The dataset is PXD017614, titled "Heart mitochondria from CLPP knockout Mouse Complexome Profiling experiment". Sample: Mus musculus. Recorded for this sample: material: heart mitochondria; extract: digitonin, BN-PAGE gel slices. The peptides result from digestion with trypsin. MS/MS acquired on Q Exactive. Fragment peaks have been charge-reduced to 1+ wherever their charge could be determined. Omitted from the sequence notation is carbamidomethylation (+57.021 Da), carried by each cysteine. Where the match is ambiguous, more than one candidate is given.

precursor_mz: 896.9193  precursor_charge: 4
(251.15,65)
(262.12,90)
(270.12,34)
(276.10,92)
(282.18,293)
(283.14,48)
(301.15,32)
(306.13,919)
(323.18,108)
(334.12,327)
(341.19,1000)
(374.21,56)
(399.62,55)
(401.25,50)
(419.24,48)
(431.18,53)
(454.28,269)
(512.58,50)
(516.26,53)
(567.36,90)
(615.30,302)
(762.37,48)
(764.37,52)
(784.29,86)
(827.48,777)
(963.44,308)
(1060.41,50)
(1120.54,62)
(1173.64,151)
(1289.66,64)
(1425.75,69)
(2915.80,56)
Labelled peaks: y3 at 341.19, a2 at 306.13, y7 at 827.48, b2 at 334.12, b9 at 963.44, b5 at 615.30, internal-PLA at 282.18, y4 at 454.28, y10 at 1173.64, y3-H2O at 323.18, internal-GM[Oxidation]A at 276.10, y5 at 567.36, internal-LH at 251.15, internal-PYL at 374.21, b3 at 431.18, b6 at 762.37, b2-CH4SO at 270.12, internal-GSGV at 301.15
Proposed peptide: M[Oxidation]WPLAFGSGVGLGM[Oxidation]AYSNCQHDFQAPYLLHGK [probable, 90%]
Molecular formula: C162H234N42O45S3; Intensity explained: 86%; Cleavages seen: 10 of 31; Protein match: MICOS complex subunit Mic10 (Micos10, Q7TNS2); Species: Mus musculus; Measured neutral mass: 3583.648 Da; Order not fixed by the main ion series: M1-W2, L4-A5, G7-G9, V10-D22, F23-A25, P26-Y27, H30-K32